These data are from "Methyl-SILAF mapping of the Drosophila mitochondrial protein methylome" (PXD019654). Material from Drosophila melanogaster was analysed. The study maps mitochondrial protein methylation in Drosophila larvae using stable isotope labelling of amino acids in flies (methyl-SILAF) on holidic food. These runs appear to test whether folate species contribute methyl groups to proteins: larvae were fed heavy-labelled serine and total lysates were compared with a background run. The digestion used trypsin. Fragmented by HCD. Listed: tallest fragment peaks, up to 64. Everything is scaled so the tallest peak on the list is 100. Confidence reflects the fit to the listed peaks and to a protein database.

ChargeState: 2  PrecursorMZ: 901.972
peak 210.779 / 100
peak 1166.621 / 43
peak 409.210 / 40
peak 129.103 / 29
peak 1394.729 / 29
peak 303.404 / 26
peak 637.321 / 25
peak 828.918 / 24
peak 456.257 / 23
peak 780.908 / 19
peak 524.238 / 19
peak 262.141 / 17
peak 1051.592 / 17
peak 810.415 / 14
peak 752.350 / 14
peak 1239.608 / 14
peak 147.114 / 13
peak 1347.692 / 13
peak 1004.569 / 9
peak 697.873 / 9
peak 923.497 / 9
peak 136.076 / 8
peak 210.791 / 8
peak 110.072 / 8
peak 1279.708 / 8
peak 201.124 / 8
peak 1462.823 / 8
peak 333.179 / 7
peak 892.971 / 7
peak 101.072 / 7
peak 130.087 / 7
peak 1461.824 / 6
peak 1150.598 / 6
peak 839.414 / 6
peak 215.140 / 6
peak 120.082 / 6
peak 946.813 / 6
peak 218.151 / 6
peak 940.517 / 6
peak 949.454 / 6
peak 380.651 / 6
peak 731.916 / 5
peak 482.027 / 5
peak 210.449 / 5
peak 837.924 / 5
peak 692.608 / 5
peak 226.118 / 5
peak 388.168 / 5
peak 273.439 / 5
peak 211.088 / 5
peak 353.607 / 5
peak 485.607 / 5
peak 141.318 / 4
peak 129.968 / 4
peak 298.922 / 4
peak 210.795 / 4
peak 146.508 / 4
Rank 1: IEGRPGAELKDLDFDK [99%]
Chemical formula: C79H127N21O27
Bond coverage: 10 of 15
Measured neutral mass: 1801.929 Da
Matched peaks: Imm-F (120.082); y1-H2O (129.103); y1-NH3 (130.087); y1 (147.114); a2 (215.140); int PGA (226.118); y2 (262.141); y3 (409.210); b4 (456.257); y4 (524.238); y5 (637.321); b13++ (697.873); y6 (752.350); y14++ (780.908); b8 (810.415); b15++ (828.918); parent-H2O++ (892.971); b9 (923.497); b10 (1051.592); b11 (1166.621); b12 (1279.708); y12 (1347.692); b13 (1394.729)